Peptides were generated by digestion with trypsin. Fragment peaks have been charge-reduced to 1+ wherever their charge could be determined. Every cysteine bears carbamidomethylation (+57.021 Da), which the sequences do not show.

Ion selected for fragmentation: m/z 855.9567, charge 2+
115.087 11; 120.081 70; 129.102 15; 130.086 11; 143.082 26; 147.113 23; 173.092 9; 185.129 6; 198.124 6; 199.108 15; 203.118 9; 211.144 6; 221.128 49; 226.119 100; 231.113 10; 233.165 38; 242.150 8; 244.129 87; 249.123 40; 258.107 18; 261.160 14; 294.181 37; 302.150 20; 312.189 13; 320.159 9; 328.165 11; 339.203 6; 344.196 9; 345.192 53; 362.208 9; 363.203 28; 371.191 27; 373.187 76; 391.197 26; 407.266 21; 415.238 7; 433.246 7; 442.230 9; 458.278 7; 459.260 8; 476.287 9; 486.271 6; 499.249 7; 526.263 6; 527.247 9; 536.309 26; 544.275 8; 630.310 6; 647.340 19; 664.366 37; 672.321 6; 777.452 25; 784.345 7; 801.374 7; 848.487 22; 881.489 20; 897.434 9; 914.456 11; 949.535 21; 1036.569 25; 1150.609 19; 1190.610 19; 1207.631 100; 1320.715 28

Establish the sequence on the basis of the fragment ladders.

The precursor appears at m/z 855.9567 with charge 2+; its neutral mass is 1709.899 Da.

y series from the C-terminal end, starting value H2O + H+ (19.018):
y1 147.113: +128.095 = K
y2 294.181: +147.068 = F
y3 407.266: +113.085 = L/I
y4 536.309: +129.043 = E
y5 664.366: +128.057 = Q
y6 777.452: +113.086 = L/I
y7 848.487: +71.035 = A
y8 949.535: +101.048 = T
y 1320.715: +371.180 = a gap, left open
Last y ion to MH+: 390.19 = a gap, left open

b series, read from the N-terminus, starting from a proton (1.007):
b2 143.082: +142.075 = a mass that would fit A + A
b3 244.129: +101.047 = T
b4 391.197: +147.068 = F

The steps fix <142.075>TF<371.180>TALQELFK, where a mass stands for residues that they leave open. Read L as L or I.

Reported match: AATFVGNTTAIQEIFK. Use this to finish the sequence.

142.075 = AA (calculated 142.074)
371.180 = VGNT (calculated 371.180)
Its calculated mass is 1709.899 Da, and the precursor gives 1709.899.

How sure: firm
Ion assignments: {"y1 +K": 147.113, "y2 +F": 294.181, "y3 +I": 407.266, "y4 +E": 536.309, "y5 +Q": 664.366, "y6 +I": 777.452, "y7 +A": 848.487, "y8 +T": 949.535, "y12": 1320.715, "b2 +AA": 143.082, "b3 +T": 244.129, "b4 +F": 391.197, "y1-H2O": 129.102, "y1-NH3": 130.086, "y5-NH3": 647.340, "b3-H2O": 226.119, "b4-H2O": 373.187, "a2": 115.087, "a4": 363.203, "internal AT": 173.092, "internal AI": 185.129, "internal TF-CO": 221.128, "internal TF-H2O": 231.113, "internal IF-CO": 233.165, "internal IQ": 242.150, "internal TF": 249.123, "internal QE": 258.107, "internal IF": 261.160, "internal ATF-H2O": 302.150, "internal ATF": 320.159, "internal IQE": 371.191, "internal AIQE": 442.230, "Imm-F": 120.081}